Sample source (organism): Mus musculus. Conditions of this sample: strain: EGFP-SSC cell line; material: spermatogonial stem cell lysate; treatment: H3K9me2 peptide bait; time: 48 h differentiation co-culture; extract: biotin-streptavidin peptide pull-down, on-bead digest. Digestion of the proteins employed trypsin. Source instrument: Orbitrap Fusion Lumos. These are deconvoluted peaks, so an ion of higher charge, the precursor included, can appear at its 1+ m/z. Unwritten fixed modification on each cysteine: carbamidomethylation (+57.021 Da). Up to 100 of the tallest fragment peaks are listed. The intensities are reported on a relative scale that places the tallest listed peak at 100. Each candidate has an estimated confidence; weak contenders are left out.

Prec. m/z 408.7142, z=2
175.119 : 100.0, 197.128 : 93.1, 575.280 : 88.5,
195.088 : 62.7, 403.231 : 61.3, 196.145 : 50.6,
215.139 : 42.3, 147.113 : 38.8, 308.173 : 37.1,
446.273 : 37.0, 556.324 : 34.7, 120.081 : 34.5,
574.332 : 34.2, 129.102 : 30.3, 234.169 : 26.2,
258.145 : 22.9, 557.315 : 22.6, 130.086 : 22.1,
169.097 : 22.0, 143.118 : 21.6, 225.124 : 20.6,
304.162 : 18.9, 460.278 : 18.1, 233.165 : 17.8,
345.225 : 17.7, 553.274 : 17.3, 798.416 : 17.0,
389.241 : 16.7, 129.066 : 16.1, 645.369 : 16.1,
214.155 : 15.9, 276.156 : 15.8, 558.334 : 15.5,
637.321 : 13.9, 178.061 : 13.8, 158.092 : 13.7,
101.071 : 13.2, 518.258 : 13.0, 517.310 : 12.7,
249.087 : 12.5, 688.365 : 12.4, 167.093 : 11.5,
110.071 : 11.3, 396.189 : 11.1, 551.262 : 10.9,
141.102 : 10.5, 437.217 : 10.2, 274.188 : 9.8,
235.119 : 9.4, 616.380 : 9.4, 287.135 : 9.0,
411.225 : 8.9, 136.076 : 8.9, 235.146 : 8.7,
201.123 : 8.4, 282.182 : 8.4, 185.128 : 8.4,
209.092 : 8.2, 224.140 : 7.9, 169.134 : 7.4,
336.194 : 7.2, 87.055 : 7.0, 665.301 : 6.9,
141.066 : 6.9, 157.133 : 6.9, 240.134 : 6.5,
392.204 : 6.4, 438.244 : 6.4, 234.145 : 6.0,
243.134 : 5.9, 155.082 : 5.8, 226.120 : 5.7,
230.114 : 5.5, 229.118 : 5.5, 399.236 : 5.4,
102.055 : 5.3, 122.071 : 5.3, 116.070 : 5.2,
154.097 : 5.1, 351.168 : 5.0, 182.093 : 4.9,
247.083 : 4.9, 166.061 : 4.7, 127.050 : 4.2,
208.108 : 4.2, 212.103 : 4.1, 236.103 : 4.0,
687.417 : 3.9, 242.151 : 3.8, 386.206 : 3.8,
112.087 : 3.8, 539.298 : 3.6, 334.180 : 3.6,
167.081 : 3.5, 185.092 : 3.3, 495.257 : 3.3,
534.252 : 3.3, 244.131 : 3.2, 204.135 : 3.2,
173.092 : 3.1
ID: QLGDVER
Posterior probability: 99%
Theoretical neutral mass: 815.4137 Da
Mass error: +0.1 ppm
Share of listed intensity explained: 26%
Source protein: Protein RRP5 homolog (Pdcd11, Q6NS46)
Protein positions: 1764-1770
Observed mass: 815.414 Da
Peptide ends: one end was not made by the enzyme
Residues the ladder does not order: none
What each peak is:
ion	m/z
a1	101.07
imm E	102.06
imm R-NH3	112.09
y1-NH3	158.09
y1	175.12
a2	214.16
b2-H2O	224.14
b2-NH3	225.12
b2	242.15
y2-NH3	287.14
y2	304.16
y3-NH3	386.21
b4-H2O	396.19
y3	403.23
b5-H2O	495.26
y4	518.26
y5	575.28
y6	688.37